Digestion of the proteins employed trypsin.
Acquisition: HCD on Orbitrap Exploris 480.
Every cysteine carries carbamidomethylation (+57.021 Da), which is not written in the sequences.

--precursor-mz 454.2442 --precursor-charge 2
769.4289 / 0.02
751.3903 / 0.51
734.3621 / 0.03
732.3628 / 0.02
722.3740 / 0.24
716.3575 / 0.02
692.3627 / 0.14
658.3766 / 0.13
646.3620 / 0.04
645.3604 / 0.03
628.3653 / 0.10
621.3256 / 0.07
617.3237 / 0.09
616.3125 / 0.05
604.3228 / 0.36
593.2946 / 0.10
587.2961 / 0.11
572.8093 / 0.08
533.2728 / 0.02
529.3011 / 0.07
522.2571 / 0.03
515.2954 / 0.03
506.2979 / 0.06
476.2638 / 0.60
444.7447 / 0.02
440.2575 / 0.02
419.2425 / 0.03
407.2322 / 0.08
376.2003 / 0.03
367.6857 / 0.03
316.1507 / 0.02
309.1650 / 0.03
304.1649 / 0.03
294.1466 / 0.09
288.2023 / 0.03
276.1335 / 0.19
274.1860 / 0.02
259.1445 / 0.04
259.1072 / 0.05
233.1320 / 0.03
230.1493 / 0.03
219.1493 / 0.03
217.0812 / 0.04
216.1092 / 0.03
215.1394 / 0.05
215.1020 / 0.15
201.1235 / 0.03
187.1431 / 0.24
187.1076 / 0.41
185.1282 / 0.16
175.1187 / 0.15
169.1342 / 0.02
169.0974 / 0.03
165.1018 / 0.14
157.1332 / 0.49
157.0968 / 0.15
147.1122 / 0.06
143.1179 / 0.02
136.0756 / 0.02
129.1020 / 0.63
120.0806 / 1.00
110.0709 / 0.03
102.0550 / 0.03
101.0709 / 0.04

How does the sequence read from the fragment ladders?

Since the precursor at m/z 454.2442 has charge 2+, its neutral mass is 906.474 Da.

Beginning at water plus a proton (19.018), read the y ions from the C-terminus:
y1 175.1187: +156.1009 = R
y2 288.2023: +113.0836 = L/I
y3 419.2425: +131.0402 = M
y4 476.2638: +57.0213 = G
y5 604.3228: +128.0590 = Q
y6 751.3903: +147.0675 = F
MH+ exceeds the last y ion by 156.09, corresponding to a gap, perhaps R, or G + V

Reading the b ions from the N-terminus, with a proton (1.007) as the start:
b ion 157.0968: +156.0895 = a gap, perhaps R, or G + V
b ion 304.1649: +147.0681 = F

So far the sequence reads <156.0895>FQGMLR, with masses in place of the unread parts. Any L could be I.

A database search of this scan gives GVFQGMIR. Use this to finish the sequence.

- GV: calculated 156.090, observed 156.0895
Peptide mass: 906.475 Da (calculated).

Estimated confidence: confident
Peak identities:
101.0709 immonium Q
120.0806 immonium F
129.1020 a2
157.0968 b2
175.1187 y1
276.1335 int. FQ
288.2023 y2
304.1649 b3
367.6857 y6-NH3^2
376.2003 y6^2
419.2425 y3
476.2638 y4
587.2961 y5-NH3
604.3228 y5
734.3621 y6-NH3
751.3903 y6
Apparently also in the isolation window: DVVADLM[+15.9949]K (2+), giving y1 147.1122, b2 215.1020, y2 294.1466, y3 407.2322, y4 522.2571, y5 593.2946, y6 692.3627